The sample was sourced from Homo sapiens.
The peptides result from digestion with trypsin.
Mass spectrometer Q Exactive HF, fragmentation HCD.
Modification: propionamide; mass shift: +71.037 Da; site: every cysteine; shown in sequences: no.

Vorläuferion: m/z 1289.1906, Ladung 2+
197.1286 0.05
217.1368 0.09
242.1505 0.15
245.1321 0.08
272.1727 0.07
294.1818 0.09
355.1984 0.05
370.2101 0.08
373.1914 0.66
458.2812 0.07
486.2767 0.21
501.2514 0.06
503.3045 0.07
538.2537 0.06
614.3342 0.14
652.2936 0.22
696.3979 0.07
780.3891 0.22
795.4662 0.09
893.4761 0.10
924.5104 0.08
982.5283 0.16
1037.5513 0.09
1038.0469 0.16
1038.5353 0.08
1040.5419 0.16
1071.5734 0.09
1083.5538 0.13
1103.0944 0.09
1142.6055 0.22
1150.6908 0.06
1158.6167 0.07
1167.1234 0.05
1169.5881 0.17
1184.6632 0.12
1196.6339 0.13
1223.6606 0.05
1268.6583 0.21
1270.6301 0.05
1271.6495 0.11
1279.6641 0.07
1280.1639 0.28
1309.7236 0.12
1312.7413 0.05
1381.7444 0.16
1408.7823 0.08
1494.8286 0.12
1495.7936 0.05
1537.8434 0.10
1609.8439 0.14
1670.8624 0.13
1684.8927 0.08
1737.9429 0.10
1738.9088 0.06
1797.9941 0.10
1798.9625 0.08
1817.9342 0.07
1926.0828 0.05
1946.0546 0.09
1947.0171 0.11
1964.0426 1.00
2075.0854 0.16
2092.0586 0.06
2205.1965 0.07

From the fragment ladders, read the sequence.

The precursor ion (m/z 1289.1906, charge 2+) has a neutral mass of 2576.367 Da.

y fragments, read from the C-terminus, starting with one water and one proton (19.018):
y2 294.1818: +275.1640 = possibly F + K
y4 538.2537: +244.0719 = possibly D + E, or M(+15.99) + P
y5 652.2936: +114.0399 = N
y6 780.3891: +128.0955 = K
y7 893.4761: +113.0870 = L/I
y8 1040.5419: +147.0658 = F
y9 1169.5881: +129.0462 = E
y10 1268.6583: +99.0702 = V
y11 1381.7444: +113.0861 = L/I
y12 1494.8286: +113.0842 = L/I
y13 1609.8439: +115.0153 = D
y14 1737.9429: +128.0990 = K
y16 1964.0426: +226.0997 = possibly E + P
y18 2205.1965: +241.1539 = possibly L/I + Q
The whole peptide (MH+) lies 372.18 above the last y ion, matching tentatively W + W

b-ion series, N-terminus onward, starting at 1.007 (a proton):
b2 245.1321: +244.1248 = possibly F + P, or L/I + M
b3 373.1914: +128.0593 = Q
b4 486.2767: +113.0853 = L/I
b5 614.3342: +128.0575 = Q
b ion 1083.5538: +469.2196 = a stretch that the mass alone does not identify
b ion 1196.6339: +113.0801 = L/I
b ion 1309.7236: +113.0897 = L/I
b ion 1408.7823: +99.0587 = V
b ion 1537.8434: +129.0611 = E
b ion 1684.8927: +147.0493 = F
b ion 1797.9941: +113.1014 = L/I
b ion 1926.0828: +128.0887 = K

Putting the steps together: (244.1248 Da)QLQ(226.0997 Da)KDLLVEFLKN(244.0719 Da)(275.1640 Da). This is not a full sequence. I and L are not distinguished.

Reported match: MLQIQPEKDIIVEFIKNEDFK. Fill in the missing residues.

244.1248: ML, 244.125 by calculation
226.0997: PE, 226.095 by calculation
244.0719: ED, 244.070 by calculation
275.1640: FK, 275.163 by calculation
The peptide's calculated mass is 2576.356 Da.

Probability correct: 99%
Assigned peaks: y2 294.1818, y4 538.2537, y5 652.2936, y6 780.3891, y7 893.4761, y8 1040.5419, y9 1169.5881, y10 1268.6583, y11 1381.7444, y12 1494.8286, y13 1609.8439, y14 1737.9429, y16 1964.0426, y16^2+ 982.5283, y18 2205.1965, y18^2+ 1103.0944, y19^2+ 1167.1234, y20^2+ 1223.6606, b2 245.1321, b3 373.1914, b4 486.2767, b5 614.3342, b9 1083.5538, b10 1196.6339, b11 1309.7236, b12 1408.7823, b13 1537.8434, b14 1684.8927, b15 1797.9941, b16 1926.0828, b19^2+ 1142.6055, y16-18 1946.0546, y16-17 1947.0171, y17-17 2075.0854, y17-18^2+ 1037.5513, y17-17^2+ 1038.0469, y19-17^2+ 1158.6167, a2 217.1368, a4 458.2812, int LQ 242.1505, int PEK 355.1984, int QIQ 370.2101, int PEKDII 696.3979